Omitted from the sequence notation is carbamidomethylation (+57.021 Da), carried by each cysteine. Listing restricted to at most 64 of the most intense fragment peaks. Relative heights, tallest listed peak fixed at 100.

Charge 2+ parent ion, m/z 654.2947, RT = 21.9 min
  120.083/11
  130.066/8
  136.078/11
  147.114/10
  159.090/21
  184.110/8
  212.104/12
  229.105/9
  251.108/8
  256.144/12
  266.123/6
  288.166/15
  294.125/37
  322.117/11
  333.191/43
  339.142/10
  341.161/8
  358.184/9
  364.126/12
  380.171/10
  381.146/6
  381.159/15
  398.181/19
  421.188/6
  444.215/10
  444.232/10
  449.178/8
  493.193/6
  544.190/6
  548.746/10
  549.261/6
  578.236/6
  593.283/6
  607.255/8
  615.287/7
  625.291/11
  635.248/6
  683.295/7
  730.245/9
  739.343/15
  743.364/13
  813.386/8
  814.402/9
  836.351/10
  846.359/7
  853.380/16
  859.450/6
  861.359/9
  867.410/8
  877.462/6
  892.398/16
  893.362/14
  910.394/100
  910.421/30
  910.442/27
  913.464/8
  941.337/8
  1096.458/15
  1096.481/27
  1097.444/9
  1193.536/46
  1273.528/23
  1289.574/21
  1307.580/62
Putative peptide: NPWGNNYEWK
Posterior probability: 99%
Close rivals: none found
Monoisotopic mass: 1306.5731 Da
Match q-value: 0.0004
Precursor neutral mass: 1306.575 Da
Stretches of unproven order: none
Explained peaks:
  120.083/11 (unassigned)
  130.066/8 (unassigned)
  136.078/11 (Imm-Y)
  147.114/10 (y1)
  159.090/21 (Imm-W)
  184.110/8 (a2)
  212.104/12 (b2)
  229.105/9 (unassigned)
  251.108/8 (unassigned)
  256.144/12 (unassigned)
  266.123/6 (unassigned)
  288.166/15 (unassigned)
  294.125/37 (unassigned)
  322.117/11 (unassigned)
  333.191/43 (y2)
  339.142/10 (unassigned)
  341.161/8 (int PWG)
  358.184/9 (unassigned)
  364.126/12 (unassigned)
  380.171/10 (b3-H2O)
  381.146/6 (unassigned)
  381.159/15 (b3-NH3)
  398.181/19 (b3)
  421.188/6 (unassigned)
  444.215/10 (unassigned)
  444.232/10 (y3-H2O)
  449.178/8 (int GNNY)
  493.193/6 (unassigned)
  544.190/6 (unassigned)
  548.746/10 (y8(2+))
  549.261/6 (unassigned)
  578.236/6 (unassigned)
  593.283/6 (unassigned)
  607.255/8 (unassigned)
  615.287/7 (unassigned)
  625.291/11 (y4)
  635.248/6 (unassigned)
  683.295/7 (b6)
  730.245/9 (unassigned)
  739.343/15 (y5)
  743.364/13 (unassigned)
  813.386/8 (unassigned)
  814.402/9 (unassigned)
  836.351/10 (y6-NH3)
  846.359/7 (b7)
  853.380/16 (y6)
  859.450/6 (unassigned)
  861.359/9 (unassigned)
  867.410/8 (unassigned)
  877.462/6 (unassigned)
  892.398/16 (y7-H2O)
  893.362/14 (y7-NH3)
  910.394/100 (y7)
  910.421/30 (unassigned)
  910.442/27 (unassigned)
  913.464/8 (unassigned)
  941.337/8 (unassigned)
  1096.458/15 (unassigned)
  1096.481/27 (y8)
  1097.444/9 (unassigned)
  1193.536/46 (y9)
  1273.528/23 (unassigned)
  1289.574/21 (unassigned)
  1307.580/62 (parent)

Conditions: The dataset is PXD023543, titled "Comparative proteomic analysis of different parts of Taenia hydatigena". Species sampled: Taenia hydatigena. The protease here was trypsin. The data come from TripleTOF 5600.